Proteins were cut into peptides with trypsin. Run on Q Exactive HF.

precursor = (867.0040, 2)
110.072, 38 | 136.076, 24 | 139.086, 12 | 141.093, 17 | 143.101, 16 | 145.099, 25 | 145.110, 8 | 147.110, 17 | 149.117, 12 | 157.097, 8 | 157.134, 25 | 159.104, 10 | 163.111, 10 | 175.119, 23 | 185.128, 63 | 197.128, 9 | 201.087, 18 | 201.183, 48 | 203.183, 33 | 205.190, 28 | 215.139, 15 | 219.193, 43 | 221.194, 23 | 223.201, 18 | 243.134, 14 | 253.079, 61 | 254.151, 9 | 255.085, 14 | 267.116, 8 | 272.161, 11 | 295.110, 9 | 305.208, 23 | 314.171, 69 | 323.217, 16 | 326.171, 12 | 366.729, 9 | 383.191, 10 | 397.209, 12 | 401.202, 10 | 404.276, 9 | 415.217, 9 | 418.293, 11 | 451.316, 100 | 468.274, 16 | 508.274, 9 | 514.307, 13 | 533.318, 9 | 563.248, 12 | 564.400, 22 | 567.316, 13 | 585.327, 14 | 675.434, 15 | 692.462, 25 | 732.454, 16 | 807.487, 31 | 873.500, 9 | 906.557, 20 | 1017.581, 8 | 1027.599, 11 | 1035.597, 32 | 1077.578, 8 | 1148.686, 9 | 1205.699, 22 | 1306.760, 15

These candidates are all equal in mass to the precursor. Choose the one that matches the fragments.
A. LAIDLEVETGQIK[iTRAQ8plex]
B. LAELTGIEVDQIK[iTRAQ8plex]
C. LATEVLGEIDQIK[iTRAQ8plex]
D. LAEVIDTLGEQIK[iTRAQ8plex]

LAELTGIEVDQIK[iTRAQ8plex], listed as B. Per candidate, the matched b and y ions number 4 for A, 12 for B, 6 for C and 5 for D.

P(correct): 99%
Marked peaks:
y1 451.316
y2 564.400
y3 692.462
y4 807.487
y5 906.557
y6 1035.597
y7 1148.686
y8 1205.699
y9 1306.760
b2 185.128
b3 314.171
b6 585.327
y3-NH3 675.434
y6-H2O 1017.581
b6-H2O 567.316
a2 157.134
int(LTG-H2O) 254.151
int(LTG) 272.161
int(ELTG) 401.202
int(AELT) 415.217